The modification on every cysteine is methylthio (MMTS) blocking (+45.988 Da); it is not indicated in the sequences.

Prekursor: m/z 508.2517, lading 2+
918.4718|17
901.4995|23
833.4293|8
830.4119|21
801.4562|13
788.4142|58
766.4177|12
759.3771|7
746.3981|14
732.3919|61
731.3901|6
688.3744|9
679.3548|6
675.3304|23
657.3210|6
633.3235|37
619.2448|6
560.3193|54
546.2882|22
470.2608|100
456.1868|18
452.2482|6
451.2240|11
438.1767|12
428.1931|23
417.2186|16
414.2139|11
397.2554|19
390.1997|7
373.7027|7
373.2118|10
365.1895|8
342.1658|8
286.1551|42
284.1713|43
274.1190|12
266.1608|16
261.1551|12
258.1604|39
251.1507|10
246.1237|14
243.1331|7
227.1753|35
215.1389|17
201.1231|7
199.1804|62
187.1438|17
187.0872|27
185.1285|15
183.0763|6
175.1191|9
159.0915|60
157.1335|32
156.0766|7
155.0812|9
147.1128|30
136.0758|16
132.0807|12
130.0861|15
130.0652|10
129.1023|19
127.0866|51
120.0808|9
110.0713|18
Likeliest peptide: (-17.03)-QASWYIHK
ID confidence: 99%
Other contenders: none
PTMs: cyclisation to pyroglutamate on the N-terminus | Calculated mass: 1014.4923 Da | Precursor error: -3.4 ppm | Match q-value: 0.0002 | Stretches of unproven order: Q1-A2
Peak labels:
147.11	y1
284.17	y2
397.26	y3
560.32	y4
746.40	y5
373.70	y5^2
833.43	y6
417.22	y6^2
183.08	b2
456.19	b4
619.24	b5
129.10	y1-H2O
130.09	y1-NH3
266.16	y2-H2O
365.19	y5-NH3^2
438.18	b4-H2O
155.08	a2
428.19	a4
414.21	int YIH
110.07	imm. H
136.08	imm. Y
159.09	imm. W

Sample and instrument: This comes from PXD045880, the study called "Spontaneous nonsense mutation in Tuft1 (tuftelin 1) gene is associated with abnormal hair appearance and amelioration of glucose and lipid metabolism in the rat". Sample origin: Rattus norvegicus. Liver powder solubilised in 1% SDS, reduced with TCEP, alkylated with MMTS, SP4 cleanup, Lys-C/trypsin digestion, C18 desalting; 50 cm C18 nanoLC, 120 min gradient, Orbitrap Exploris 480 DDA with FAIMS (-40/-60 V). Conditions of this sample: strain: BXH6 recombinant inbred; material: liver; genotype: Tuft1 nonsense mutant. Protease: trypsin. Instrument: Orbitrap Exploris 480, HCD.